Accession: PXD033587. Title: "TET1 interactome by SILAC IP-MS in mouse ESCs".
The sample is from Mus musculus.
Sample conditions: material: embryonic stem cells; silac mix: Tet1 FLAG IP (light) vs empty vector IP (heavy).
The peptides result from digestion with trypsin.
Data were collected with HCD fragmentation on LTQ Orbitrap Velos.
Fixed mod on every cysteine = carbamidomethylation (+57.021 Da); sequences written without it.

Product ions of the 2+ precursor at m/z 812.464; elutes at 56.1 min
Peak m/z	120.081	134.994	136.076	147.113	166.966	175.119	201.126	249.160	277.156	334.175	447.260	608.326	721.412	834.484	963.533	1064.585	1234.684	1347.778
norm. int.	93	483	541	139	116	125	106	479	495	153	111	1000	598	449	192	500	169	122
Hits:
#1 YLLGLTELLPAHQR (99%)
Theoretical neutral mass: 1622.9144 Da
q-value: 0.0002
Protein: Midasin (Mdn1, A2ANY6)
Taxon: Mus musculus
Residues the ladder does not order: Y1-L2, P10-Q13
Fragment assignments:
mz,ion
136.076,immonium Y
175.119,y_1
249.160,a_2
277.156,b_2
447.260,b_4
608.326,y_5
721.412,y_6
834.484,y_7
963.533,y_8
1064.585,y_9
1234.684,y_11
1347.778,y_12